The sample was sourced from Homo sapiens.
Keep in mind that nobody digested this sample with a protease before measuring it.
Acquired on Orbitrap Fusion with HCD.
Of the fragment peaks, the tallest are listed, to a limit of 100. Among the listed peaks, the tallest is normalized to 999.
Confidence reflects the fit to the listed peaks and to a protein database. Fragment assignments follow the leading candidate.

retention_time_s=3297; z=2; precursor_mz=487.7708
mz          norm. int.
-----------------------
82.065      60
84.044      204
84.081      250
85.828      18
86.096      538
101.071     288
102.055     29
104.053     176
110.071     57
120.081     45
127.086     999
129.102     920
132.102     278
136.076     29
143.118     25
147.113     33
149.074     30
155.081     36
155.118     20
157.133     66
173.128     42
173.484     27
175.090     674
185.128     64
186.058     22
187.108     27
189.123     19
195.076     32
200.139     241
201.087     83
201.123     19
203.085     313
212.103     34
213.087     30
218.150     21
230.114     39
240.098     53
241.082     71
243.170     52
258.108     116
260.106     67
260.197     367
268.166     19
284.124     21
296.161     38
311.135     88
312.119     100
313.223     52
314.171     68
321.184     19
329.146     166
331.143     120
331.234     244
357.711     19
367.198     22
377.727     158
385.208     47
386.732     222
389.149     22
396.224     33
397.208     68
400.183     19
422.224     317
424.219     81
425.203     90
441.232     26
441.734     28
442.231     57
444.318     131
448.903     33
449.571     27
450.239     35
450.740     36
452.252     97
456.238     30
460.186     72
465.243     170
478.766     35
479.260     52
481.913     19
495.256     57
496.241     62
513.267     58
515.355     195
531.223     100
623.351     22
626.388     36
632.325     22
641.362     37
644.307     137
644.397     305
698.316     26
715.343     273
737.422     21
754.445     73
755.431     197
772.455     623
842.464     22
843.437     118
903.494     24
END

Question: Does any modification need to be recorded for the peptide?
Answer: No modifications to list.

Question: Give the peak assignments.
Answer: 84.044 = imm. E-18 | 84.081 = imm. K-17 | 86.096 = imm. L/I | 101.071 = imm. Q | 102.055 = imm. E | 104.053 = imm. M | 132.102 = y1 | 157.133 = internal AL-28 | 175.090 = a2 | 185.128 = internal AL | 200.139 = internal AK | 201.087 = internal EA | 203.085 = b2 | 230.114 = internal QE-28 | 240.098 = internal QE-18 | 243.170 = y2-17 | 258.108 = internal QE | 260.106 = internal MQ | 260.197 = y2 | 296.161 = internal EAL-18 | 311.135 = internal QEA-18 | 313.223 = y3-18 | 314.171 = internal EAL | 329.146 = internal QEA | 331.143 = b3 | 331.234 = y3 | 377.727 = y7-18^2 | 385.208 = internal EALA | 386.732 = y7^2 | 389.149 = internal MQE | 422.224 = b8^2 | 442.231 = internal QEAL | 444.318 = y4 | 452.252 = y8^2 | 460.186 = b4 | 478.766 = prec-18^2 | 479.260 = prec-17^2 | 515.355 = y5 | 531.223 = b5 | 626.388 = y6-18 | 644.307 = b6 | 644.397 = y6 | 698.316 = b7-17 | 715.343 = b7 | 754.445 = y7-18 | 755.431 = y7-17 | 772.455 = y7 | 843.437 = b8 | 903.494 = y8

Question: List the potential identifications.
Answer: AMQEALAKL (99%)